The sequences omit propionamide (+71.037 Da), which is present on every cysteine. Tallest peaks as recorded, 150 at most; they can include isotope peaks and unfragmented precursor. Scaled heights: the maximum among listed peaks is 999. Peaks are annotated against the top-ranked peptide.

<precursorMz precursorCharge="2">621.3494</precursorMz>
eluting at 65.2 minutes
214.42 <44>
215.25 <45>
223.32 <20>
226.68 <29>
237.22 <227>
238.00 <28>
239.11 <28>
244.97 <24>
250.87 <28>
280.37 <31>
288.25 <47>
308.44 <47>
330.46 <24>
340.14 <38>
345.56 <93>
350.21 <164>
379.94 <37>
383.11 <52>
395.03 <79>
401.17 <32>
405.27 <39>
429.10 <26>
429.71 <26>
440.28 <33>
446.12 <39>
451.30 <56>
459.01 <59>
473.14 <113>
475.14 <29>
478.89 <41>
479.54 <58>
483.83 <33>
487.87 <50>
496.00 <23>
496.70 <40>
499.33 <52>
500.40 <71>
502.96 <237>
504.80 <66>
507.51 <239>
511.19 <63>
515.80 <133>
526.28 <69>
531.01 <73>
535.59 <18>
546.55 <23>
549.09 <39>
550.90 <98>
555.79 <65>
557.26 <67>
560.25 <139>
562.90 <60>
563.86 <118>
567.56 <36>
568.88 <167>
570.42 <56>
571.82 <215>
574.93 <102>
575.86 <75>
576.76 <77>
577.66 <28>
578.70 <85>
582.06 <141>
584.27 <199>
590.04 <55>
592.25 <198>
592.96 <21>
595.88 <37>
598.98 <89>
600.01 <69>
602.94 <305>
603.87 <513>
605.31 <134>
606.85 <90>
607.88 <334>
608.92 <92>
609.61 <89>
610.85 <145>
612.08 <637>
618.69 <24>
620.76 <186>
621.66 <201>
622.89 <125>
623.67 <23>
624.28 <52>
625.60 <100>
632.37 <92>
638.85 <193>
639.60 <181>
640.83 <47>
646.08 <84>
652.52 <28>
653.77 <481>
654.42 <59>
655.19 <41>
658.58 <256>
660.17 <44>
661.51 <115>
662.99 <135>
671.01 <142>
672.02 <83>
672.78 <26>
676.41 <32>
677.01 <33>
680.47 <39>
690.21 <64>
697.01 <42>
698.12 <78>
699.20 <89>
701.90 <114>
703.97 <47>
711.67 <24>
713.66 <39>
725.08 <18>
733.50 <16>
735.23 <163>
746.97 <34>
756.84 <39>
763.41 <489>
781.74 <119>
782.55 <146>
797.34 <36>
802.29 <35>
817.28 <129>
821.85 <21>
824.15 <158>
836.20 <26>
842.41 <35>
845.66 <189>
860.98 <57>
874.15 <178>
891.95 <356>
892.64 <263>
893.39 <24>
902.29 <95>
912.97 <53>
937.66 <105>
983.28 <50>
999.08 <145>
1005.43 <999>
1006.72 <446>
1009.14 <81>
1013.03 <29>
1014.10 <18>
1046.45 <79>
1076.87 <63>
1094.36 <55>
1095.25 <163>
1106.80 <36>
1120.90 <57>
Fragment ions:
| m/z | ion |
|---|---|
| 237.22 | b2 |
| 350.21 | b3 |
| 451.30 | a4 |
| 571.82 | y10(2+) |
| 612.08 | parent-18(2+) |
| 763.41 | y7 |
| 845.66 | b8 |
| 892.64 | y8 |
| 1005.43 | y9 |
Proposed peptides:
* VHIEPLGVYSK | 0.99
Precursor error: +2.2 ppm; Backbone bonds with an ion: 5 of 10; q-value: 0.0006; Species: Desulfovibrio falkowii; Order not shown by the fragments: P5-V8, Y9-K11

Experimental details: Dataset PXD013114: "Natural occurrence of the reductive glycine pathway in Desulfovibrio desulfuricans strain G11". Sample origin: Desulfovibrio falkowii. The sample: strain: G11 (DSM 7057); material: cells; medium: heterotrophic (acetate/H2/CO2/sulphate); time: late exponential phase. Peptides were produced with trypsin as the protease. Run on LTQ Orbitrap, fragmented with CID. Fragment m/z values are accurate only to about 0.5.